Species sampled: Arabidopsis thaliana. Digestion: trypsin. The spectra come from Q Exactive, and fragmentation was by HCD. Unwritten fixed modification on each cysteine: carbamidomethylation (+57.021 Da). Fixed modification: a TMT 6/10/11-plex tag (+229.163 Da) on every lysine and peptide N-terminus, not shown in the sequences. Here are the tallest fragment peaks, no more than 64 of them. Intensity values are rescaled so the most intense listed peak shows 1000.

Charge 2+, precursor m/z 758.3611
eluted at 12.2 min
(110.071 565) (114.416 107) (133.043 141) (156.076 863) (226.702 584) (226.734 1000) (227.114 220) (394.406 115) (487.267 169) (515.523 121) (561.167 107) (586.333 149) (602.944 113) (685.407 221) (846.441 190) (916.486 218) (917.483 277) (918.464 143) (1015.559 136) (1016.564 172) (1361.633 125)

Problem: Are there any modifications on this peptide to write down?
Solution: None.

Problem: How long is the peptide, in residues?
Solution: Residues: 11.

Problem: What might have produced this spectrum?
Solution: QEVVCAVCNAH
Probability correct: 0.99

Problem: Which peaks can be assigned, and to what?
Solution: H immonium at 110.07 | C(cam) immonium at 133.04 | y1 at 156.08 | y2 at 227.11 | b2 at 487.27 | b3 at 586.33 | b4 at 685.41 | b6 at 916.49 | b7 at 1015.56 | b7 iso1 at 1016.56

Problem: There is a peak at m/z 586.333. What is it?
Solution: Ion b3 is the peak at m/z 586.333: the first 3 residues (QEV), charge 1+.

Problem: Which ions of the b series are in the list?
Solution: b2, b3, b4, b6 and b7.